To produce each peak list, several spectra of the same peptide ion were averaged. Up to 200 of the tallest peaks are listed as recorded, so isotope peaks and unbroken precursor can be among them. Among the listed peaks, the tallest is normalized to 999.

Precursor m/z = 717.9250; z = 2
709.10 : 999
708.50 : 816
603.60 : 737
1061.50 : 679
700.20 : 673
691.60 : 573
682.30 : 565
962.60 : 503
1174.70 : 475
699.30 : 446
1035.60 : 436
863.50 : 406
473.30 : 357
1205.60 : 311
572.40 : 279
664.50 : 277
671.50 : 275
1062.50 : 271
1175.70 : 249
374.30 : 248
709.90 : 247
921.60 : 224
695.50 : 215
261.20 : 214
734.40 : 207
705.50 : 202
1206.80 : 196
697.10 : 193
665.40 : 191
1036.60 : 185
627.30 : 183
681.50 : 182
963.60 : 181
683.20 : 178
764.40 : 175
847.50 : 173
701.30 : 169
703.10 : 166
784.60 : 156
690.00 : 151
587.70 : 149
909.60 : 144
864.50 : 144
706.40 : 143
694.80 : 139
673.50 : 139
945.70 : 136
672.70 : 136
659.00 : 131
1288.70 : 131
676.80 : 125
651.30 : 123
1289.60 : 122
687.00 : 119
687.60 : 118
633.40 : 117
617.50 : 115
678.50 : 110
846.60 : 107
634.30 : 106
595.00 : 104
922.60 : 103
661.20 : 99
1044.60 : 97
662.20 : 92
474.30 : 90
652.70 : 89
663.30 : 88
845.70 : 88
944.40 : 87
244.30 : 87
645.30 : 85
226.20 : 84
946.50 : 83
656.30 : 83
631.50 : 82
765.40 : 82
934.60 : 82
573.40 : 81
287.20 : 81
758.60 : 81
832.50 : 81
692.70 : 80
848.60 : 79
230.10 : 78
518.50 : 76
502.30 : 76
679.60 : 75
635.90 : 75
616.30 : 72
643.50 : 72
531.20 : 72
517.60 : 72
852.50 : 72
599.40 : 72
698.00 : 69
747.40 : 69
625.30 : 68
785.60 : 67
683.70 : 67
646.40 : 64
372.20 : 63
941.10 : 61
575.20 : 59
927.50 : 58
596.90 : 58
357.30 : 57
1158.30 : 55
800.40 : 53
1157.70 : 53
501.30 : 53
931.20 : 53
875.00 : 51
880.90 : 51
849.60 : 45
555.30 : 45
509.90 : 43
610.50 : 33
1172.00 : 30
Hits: {"TQGINHLVVVINK": "firm, 99%"}
Mods: none
Formula: C64H111N19O18
Calculated mass: 1433.8354 Da
Cleavages seen: 11 of 12
Protein match: Eukaryotic peptide chain release factor GTP-binding subunit (sup35, O74718)
Location: 373-385
Species: Schizosaccharomyces pombe
Annotated peaks: 261.20 (y2+), 374.30 (y3+), 473.30 (y4+), 572.40 (y5+), 671.50 (y6+), 784.60 (y7+), 921.60 (y8+), 1035.60 (y9+), 518.50 (y9++), 1205.60 (y11+), 603.60 (y11++), 230.10 (b2+), 287.20 (b3+), 651.30 (b6+), 764.40 (b7+), 863.50 (b8+), 962.60 (b9+), 1061.50 (b10+), 1174.70 (b11+), 1288.70 (b12+), 357.30 (y3-NH3+), 555.30 (y5-NH3+), 633.40 (b6-H2O+), 747.40 (b7-NH3+), 1044.60 (b10-NH3+), 1157.70 (b11-NH3+), 372.20 (a4+), 934.60 (a9+), 709.10 (parent-H2O++), 474.30 (y4+ iso1), 573.40 (y5+ iso1), 765.40 (b7+ iso1), 785.60 (y7+ iso1), 864.50 (b8+ iso1), 922.60 (y8+ iso1), 963.60 (b9+ iso1), 1036.60 (y9+ iso1), 1062.50 (b10+ iso1), 1175.70 (b11+ iso1), 1289.60 (b12+ iso1)

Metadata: The biological source of the sample is Schizosaccharomyces pombe. MS2 fragmentation method: CID. Low-resolution MS/MS; allow 0.5 m/z on fragment masses.